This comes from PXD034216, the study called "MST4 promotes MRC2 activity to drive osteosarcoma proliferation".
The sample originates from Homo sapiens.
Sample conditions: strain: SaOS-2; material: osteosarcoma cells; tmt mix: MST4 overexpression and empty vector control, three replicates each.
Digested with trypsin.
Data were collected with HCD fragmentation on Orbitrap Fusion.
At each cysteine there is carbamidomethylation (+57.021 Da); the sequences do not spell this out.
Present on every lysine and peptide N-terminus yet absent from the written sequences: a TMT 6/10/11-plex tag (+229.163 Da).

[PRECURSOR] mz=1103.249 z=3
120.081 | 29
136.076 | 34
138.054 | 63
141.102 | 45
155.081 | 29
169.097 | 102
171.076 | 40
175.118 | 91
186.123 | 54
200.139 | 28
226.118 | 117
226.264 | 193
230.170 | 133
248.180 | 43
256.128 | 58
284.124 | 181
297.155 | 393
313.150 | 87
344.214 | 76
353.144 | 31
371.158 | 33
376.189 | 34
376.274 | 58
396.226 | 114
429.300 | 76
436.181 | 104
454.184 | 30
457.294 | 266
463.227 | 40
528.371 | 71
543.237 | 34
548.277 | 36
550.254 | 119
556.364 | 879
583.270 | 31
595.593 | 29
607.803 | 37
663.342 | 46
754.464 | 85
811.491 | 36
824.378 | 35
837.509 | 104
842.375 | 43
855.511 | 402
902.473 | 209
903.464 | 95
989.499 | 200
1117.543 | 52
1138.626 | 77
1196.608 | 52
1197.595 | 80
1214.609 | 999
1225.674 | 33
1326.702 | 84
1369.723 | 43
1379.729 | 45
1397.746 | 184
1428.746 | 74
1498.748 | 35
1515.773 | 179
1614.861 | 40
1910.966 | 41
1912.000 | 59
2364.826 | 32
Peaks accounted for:
y1: 175.118
y3: 376.189
y4: 463.227
y5: 550.254
y6: 663.342
y9: 902.473
y10: 989.499
y11: 1117.543
y12: 1214.609
y12 2+: 607.803
y14: 1428.746
y15: 1515.773
y16: 1614.861
y19: 1910.966
b1: 344.214
b2: 457.294
b3: 556.364
b5: 754.464
b6: 855.511
b9: 1138.626
b10: 1225.674
b11: 1326.702
b12: 1397.746
y12-H2O: 1196.608
y12-NH3: 1197.595
y15-NH3: 1498.748
b6-H2O: 837.509
b12-H2O: 1379.729
a2: 429.300
a3: 528.371
internal-AP-CO: 141.102
internal-PG: 155.081
internal-AP: 169.097
internal-PQ: 226.118
internal-TPG: 256.128
internal-PGE: 284.124
internal-PAQ: 297.155
internal-PQS: 313.150
internal-PGES: 371.158
internal-PAQV: 396.226
internal-PGESTA: 543.237
internal-PTTPGE: 583.270
cleaved tag: 230.170
Proposed peptides:
1) NLVPTTPGESTAPAQVSTLPQSPAALSSSNR 0.99
Formula: C138[13C]4H236N39[15N]O50 | Theoretical neutral mass: 3306.7259 Da | Matched intensity: 84% | Cleavages seen: 21 of 30 | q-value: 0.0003 | From protein: Isoform 3 of Zinc finger CCCH-type antiviral protein 1 (ZC3HAV1, Q7Z2W4-3) | Residues the ladder does not order: P4-T5, P7-E9, P13-Q15, T18-L19, P23-A25, S29-N30